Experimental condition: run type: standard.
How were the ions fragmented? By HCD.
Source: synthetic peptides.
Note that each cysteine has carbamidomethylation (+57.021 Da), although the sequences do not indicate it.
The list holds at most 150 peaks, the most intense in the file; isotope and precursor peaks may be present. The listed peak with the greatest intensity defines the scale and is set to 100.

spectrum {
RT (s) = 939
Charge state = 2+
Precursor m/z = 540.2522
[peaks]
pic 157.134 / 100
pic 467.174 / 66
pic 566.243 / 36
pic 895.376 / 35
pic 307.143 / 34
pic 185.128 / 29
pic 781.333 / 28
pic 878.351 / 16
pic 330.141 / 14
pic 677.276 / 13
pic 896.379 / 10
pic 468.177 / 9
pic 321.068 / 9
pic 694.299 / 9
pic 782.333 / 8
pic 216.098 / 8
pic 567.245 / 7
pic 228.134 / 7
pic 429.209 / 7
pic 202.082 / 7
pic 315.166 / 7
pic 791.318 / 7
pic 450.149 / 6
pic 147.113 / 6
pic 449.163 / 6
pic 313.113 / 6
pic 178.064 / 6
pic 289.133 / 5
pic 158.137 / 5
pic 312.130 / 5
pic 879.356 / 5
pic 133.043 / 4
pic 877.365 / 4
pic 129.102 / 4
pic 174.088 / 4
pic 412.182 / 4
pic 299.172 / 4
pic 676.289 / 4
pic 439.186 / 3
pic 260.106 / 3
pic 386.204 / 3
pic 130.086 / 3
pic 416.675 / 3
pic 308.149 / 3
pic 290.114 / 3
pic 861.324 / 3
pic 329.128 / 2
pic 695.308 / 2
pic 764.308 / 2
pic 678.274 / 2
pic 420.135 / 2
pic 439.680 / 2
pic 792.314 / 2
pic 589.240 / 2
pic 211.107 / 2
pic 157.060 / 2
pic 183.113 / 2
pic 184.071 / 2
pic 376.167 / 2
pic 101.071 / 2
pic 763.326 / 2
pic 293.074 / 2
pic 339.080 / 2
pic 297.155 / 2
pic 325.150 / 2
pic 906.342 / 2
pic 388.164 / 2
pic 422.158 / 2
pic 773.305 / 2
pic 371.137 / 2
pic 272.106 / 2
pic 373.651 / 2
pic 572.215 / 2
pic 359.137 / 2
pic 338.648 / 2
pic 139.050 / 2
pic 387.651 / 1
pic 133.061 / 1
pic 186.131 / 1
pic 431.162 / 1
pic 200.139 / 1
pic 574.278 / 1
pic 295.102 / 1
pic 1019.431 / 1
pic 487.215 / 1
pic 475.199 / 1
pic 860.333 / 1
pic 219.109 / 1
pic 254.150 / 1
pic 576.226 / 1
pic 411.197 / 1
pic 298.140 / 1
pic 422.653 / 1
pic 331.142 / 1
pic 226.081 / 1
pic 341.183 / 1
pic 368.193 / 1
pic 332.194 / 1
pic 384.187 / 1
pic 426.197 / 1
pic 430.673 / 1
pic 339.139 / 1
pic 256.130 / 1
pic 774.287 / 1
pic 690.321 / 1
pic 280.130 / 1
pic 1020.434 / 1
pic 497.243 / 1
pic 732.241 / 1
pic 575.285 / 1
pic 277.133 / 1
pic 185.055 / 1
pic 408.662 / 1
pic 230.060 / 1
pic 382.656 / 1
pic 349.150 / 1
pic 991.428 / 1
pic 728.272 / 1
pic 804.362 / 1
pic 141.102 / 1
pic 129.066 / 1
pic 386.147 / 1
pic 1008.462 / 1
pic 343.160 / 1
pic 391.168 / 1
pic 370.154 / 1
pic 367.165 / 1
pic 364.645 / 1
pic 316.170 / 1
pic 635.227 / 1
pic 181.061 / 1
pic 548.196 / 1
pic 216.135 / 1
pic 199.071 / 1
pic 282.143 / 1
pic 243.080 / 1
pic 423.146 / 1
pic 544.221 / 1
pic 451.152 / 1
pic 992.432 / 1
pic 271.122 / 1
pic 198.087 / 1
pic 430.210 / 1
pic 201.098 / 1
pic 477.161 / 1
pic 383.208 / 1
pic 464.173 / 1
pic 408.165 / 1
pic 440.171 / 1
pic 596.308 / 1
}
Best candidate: ALNSQVCCK (very high, 99%)
Mods: only the fixed ones
Monoisotopic mass: 1078.4900 Da
Precursor mass error: -0.1 ppm
Intensity explained: 83%
Peak labels: 147.11 y1, 307.14 y2, 467.17 y3, 566.24 y4, 694.30 y5, 781.33 y6, 391.17 y6^2+, 895.38 y7, 1008.46 y8, 185.13 b2, 299.17 b3, 386.20 b4, 129.10 y1-18, 130.09 y1-17, 289.13 y2-18, 290.11 y2-17, 449.16 y3-18, 450.15 y3-17, 677.28 y5-17, 339.14 y5-17^2+, 763.33 y6-18, 764.31 y6-17, 382.66 y6-17^2+, 877.37 y7-18, 878.35 y7-17, 439.19 y7-18^2+, 439.68 y7-17^2+, 991.43 y8-17, 282.14 b3-17, 368.19 b4-18, 596.31 b6-17, 157.13 a2, 174.09 int(NS-28), 184.07 int(NS-18), 198.09 int(SQ-18), 200.14 int(LN-28), 202.08 int(NS), 216.10 int(SQ), 228.13 int(LN), 260.11 int(VC), 293.07 int(CC-28), 297.16 int(LNS-18), 312.13 int(NSQ-18), 315.17 int(LNS), 321.07 int(CC), 330.14 int(NSQ), 388.16 int(QVC), 420.14 int(VCC), 429.21 int(NSQV), 475.20 int(SQVC), 548.20 int(QVCC), 101.07 Q immonium, 133.04 C(cam) immonium, 158.14 a2 iso1, 186.13 b2 iso1, 308.15 y2 iso1, 316.17 int(LNS) iso1, 331.14 int(NSQ) iso1, 430.21 int(NSQV) iso1, 451.15 y3-17 iso1, 468.18 y3 iso1, 567.25 y4 iso1, 678.27 y5-17 iso1, 695.31 y5 iso1, 782.33 y6 iso1, 879.36 y7-17 iso1, 896.38 y7 iso1, 992.43 y8-17 iso1